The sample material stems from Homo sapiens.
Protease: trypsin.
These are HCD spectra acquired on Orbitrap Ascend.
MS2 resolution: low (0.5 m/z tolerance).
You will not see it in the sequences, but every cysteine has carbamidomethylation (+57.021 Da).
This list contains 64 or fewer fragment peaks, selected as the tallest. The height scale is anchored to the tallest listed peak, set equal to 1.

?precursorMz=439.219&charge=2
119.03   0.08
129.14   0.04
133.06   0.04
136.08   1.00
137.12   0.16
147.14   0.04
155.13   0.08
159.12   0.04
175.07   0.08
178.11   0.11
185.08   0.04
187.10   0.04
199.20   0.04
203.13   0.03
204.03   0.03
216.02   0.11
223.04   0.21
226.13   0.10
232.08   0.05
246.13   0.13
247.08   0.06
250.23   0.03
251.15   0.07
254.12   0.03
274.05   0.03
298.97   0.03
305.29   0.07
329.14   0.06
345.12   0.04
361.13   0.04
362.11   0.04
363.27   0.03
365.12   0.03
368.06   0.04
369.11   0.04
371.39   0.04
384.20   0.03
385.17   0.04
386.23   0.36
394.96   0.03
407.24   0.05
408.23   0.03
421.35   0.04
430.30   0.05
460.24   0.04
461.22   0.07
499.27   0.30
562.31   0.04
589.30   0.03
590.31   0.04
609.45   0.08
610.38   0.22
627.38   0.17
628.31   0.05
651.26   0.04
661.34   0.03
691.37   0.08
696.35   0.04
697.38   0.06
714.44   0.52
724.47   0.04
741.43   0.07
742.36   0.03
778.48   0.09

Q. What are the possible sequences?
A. YSQICAK(+8), 0.99

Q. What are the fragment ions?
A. 714.44 (y(6)) | 386.23 (y(3)) | 499.27 (y(4)) | 610.38 (y(5)-NH3) | 223.04 (a(2)) | 627.38 (y(5)) | 226.13 (y(2)) | 155.13 (y(1)) | 251.15 (b(2)) | 697.38 (y(6)-NH3) | 628.31 (y(5) isotope) | 361.13 (b(3)-H2O) | 696.35 (y(6)-H2O)

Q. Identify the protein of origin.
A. ATP synthase subunit epsilon-like protein, mitochondrial (ATP5F1EP2, Q5VTU8), residues 15 to 21; number of other genes with the same peptide: 1.